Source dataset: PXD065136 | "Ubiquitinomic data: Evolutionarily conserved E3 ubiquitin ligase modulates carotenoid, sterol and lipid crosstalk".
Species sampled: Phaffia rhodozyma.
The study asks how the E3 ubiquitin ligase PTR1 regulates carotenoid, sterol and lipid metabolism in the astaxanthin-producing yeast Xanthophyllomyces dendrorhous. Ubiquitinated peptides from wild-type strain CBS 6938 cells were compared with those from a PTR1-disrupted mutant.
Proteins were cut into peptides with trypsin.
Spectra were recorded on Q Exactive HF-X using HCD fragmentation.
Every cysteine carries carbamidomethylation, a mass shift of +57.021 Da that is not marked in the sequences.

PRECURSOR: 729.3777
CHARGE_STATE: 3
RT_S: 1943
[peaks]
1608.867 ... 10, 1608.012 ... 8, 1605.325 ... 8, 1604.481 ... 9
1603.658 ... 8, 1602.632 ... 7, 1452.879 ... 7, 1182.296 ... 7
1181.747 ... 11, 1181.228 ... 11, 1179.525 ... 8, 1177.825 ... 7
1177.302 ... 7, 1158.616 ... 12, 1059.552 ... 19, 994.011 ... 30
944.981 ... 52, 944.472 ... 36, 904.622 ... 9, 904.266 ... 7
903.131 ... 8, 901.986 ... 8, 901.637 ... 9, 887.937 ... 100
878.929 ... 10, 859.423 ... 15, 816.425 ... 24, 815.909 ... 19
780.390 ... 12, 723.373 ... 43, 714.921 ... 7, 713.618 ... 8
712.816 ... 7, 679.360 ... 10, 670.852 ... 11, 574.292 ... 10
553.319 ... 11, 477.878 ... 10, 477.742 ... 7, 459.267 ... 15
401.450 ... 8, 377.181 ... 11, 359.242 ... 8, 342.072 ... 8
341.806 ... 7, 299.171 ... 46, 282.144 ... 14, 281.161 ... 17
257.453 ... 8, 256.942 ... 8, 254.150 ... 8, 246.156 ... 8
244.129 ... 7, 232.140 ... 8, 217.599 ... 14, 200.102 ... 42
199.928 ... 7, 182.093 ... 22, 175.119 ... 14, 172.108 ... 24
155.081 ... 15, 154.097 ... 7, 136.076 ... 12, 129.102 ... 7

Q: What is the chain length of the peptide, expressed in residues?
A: Residue count: 20.

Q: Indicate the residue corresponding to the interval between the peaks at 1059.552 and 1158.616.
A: Difference 99.064, in line with valine (V) (residue mass 99.068).

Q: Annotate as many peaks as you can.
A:
m/z 172.108: a2
m/z 175.119: y1
m/z 182.093: b2-H2O
m/z 200.102: b2
m/z 232.140: y2
m/z 244.129: internal DK
m/z 281.161: b3-H2O
m/z 282.144: b3-NH3
m/z 299.171: b3
m/z 459.267: y4
m/z 574.292: y5
m/z 670.852: y11-NH3²⁺
m/z 679.360: y11²⁺
m/z 723.373: prec-H2O³⁺
m/z 780.390: y13²⁺
m/z 815.909: y14²⁺
m/z 816.425: y6
m/z 859.423: y15²⁺
m/z 878.929: y16-H2O²⁺
m/z 887.937: y16²⁺
m/z 944.472: y17²⁺
m/z 944.981: y17²⁺ 13C
m/z 994.011: y18²⁺
m/z 1059.552: y8
m/z 1158.616: y9

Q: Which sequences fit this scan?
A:
1. QAVLGSASDQAVDKK[GG]DVQGR: probable

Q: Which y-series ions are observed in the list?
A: y1, y2, y4, y5, y6, y8, y9, y11, y13, y14, y15, y16, y17 and y18.

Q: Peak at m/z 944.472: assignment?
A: m/z 944.472 is identified as y17²⁺, representing the last 17 residues (LGSASDQAVDKKDVQGR), charge 2+.